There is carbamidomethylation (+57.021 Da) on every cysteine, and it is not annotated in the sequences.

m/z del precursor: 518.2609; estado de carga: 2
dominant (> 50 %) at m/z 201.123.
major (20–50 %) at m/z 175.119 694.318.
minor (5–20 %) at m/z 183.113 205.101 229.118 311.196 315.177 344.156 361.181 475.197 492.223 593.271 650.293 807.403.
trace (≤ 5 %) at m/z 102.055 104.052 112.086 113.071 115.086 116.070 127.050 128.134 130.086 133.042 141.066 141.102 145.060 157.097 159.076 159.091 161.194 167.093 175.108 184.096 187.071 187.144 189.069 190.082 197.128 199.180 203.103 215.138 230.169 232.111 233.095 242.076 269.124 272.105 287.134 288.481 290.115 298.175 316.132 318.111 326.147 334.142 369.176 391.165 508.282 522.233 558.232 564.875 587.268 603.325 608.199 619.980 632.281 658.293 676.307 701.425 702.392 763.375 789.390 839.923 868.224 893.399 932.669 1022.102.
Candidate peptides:
  DLLTTMGER (99%)
Mods: none
Elemental formula: C42H74N12O16S
Calculated mass: 1034.5066 Da
Matched intensity: 72%
Cleavages seen: 6 of 8
Species: Mytilus galloprovincialis
Precursor neutral mass: 1034.507 Da
Residues the ladder does not order: D1-L2, G7-E8
Identified fragments: immonium E (102.055); immonium M (104.052); immonium R-NH3 (112.086); internal-GE-CO (159.076); internal-TT-CO (175.108); y1 (175.119); internal-GE (187.071); internal-LT-CO (187.144); internal-MG (189.069); internal-LT-H2O (197.128); a2 (201.123); internal-TT (203.103); internal-TM-CO (205.101); internal-LT (215.138); b2 (229.118); internal-TM (233.095); internal-TMG-H2O (272.105); y2-NH3 (287.134); internal-TMG (290.115); internal-TTM-H2O (316.132); internal-MGE (318.111); internal-TTM (334.142); y3-NH3 (344.156); y3 (361.181); internal-TTMG (391.165); y4-NH3 (475.197); y4 (492.223); y5 (593.271); y6-H2O (676.307); y6 (694.318); y7-H2O (789.390); y7 (807.403)

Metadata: In terms of species, the sample is from Mytilus galloprovincialis. Mediterranean mussels were challenged with waterborne Vibrio splendidus for 24 hours and hemolymph proteomes were compared with unchallenged controls. Hemocytes and serum were analysed separately, each as a TMT 10-plex of 5 control and 5 infected pools, fractionated into 8 high-pH fractions. Recorded for this sample: run type: fraction series; material: hemocytes; tmt mix: 5 control and 5 Vibrio splendidus infected pools; fraction: high pH fraction 1. The peptides come from proteins digested with trypsin. Instrument: LTQ Orbitrap Elite.